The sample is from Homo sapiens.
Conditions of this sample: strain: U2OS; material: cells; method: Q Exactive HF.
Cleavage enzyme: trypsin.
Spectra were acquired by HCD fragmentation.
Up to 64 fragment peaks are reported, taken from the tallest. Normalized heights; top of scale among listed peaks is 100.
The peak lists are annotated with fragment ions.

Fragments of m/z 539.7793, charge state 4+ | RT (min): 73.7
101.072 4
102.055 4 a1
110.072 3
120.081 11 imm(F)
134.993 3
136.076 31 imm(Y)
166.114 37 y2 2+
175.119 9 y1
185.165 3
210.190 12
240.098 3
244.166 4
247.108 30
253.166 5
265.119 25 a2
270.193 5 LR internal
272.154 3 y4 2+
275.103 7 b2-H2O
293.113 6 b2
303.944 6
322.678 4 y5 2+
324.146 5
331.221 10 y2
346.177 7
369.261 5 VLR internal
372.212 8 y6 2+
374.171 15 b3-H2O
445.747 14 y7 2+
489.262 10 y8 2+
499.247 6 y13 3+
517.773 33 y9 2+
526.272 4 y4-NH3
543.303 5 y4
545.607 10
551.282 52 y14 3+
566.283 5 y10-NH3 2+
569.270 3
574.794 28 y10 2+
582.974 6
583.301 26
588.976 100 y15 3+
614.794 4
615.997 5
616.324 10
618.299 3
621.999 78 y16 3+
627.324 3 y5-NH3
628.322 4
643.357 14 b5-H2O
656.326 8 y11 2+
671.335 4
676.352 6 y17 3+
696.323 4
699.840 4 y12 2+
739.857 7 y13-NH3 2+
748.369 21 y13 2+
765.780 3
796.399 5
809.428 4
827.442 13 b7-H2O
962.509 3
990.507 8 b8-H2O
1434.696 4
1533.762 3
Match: EYVLRPSYNGSFVTPDRR
Posterior probability: 0.99
Elemental formula: C96H146N28O29
Calculated mass: 2155.0811 Da
Error: +3.3 ppm
Intensity explained: 76%
Cleavages seen: 16 of 17
Protein's organism: Homo sapiens
Residues whose order the peaks leave open: P15-D16